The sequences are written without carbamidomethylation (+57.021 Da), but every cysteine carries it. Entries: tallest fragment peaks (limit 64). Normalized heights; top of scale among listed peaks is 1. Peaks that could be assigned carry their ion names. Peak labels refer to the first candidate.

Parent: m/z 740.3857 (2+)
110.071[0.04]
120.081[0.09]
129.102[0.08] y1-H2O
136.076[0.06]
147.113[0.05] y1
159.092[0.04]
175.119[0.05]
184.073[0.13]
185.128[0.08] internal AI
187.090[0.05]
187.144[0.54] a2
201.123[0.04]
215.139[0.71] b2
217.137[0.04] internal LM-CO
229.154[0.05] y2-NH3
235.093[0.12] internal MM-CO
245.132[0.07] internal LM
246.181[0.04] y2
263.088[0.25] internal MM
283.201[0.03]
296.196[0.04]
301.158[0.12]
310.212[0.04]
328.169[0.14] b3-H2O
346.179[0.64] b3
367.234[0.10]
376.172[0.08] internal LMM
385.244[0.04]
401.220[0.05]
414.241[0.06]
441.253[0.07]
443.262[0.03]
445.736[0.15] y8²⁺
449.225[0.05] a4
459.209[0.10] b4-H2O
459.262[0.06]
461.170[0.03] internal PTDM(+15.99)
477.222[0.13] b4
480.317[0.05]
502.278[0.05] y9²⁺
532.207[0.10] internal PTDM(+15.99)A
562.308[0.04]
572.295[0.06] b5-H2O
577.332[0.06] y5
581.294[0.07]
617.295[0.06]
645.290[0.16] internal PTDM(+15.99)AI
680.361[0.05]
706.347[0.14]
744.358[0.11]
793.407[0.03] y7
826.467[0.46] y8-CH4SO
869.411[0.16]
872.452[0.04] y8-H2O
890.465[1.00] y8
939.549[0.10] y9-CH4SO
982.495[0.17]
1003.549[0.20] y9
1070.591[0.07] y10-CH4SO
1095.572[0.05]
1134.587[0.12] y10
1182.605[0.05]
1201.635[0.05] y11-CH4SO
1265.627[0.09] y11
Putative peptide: TLMMLPTDM(+15.99)AIVK, probability 99%
Mods: oxidation on M9 | Matched intensity: 74% | Bonds covered: 8 of 12 | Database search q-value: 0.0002 | Neutral mass: 1478.757 Da

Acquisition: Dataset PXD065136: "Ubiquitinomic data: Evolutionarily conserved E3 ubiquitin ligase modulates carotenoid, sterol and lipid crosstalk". Sample organism: Phaffia rhodozyma. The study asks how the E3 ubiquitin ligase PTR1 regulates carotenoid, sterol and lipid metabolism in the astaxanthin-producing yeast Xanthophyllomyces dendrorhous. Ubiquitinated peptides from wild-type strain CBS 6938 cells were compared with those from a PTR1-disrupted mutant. The proteins underwent trypsin digestion. Spectra were acquired by HCD fragmentation; the instrument was Q Exactive HF-X.